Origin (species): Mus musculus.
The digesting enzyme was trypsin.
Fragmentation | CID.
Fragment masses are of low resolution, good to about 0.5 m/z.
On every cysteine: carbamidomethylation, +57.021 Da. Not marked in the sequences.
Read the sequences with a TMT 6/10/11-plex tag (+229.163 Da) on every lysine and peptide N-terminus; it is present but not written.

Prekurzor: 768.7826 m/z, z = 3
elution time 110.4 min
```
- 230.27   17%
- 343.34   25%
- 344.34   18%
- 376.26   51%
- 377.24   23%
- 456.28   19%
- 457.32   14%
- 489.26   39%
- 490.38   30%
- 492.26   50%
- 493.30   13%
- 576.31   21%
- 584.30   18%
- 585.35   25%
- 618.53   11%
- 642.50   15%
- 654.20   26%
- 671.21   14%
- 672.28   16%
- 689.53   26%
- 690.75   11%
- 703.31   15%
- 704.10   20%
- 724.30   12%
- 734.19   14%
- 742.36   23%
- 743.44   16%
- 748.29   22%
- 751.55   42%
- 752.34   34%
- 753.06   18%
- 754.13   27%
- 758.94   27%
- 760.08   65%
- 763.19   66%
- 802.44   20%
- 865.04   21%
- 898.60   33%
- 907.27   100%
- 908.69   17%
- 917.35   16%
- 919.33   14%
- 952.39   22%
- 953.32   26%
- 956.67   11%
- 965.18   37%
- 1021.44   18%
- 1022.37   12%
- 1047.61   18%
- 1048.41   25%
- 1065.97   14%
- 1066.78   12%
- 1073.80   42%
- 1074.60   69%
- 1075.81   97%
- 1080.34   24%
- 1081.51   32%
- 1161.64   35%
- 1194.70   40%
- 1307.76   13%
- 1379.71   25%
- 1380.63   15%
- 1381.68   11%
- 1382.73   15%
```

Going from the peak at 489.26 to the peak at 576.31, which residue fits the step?
The gap amounts to 87.05; the matching residue is serine (S) at residue mass 87.03.

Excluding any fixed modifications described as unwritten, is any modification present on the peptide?
No, nothing to report.

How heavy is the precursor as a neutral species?
The m/z less the proton mass (1.00728), all multiplied by 3, is 2303.326 Da.

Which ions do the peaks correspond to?
376.26 (y(1)); 489.26 (y(2)); 492.26 (b(2)); 493.30 (b(2) 13C); 576.31 (y(3)); 642.50 (y(9)(2+)); 689.53 (y(4)); 742.36 (y(11)(2+)); 763.19 (prec-18(3+)); 802.44 (y(5)); 865.04 (b(13)(2+)); 907.27 (y(14)(2+)); 908.69 (b(14)(2+)); 917.35 (y(6) or b(6)-17); 1021.44 (b(7)); 1022.37 (b(7) 13C); 1073.80 (y(7))

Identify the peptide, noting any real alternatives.
FDQNSLSPIRDIISLK
Probability correct: 0.99

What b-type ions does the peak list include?
b2, b7, b13 and b14.

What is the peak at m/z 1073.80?
What appears at m/z 1073.80 is y(7), namely the last 7 residues (RDIISLK), charge 1+.

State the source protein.
Contactin-associated protein-like 4 (Cntnap4, Q99P47), residues 198 to 213.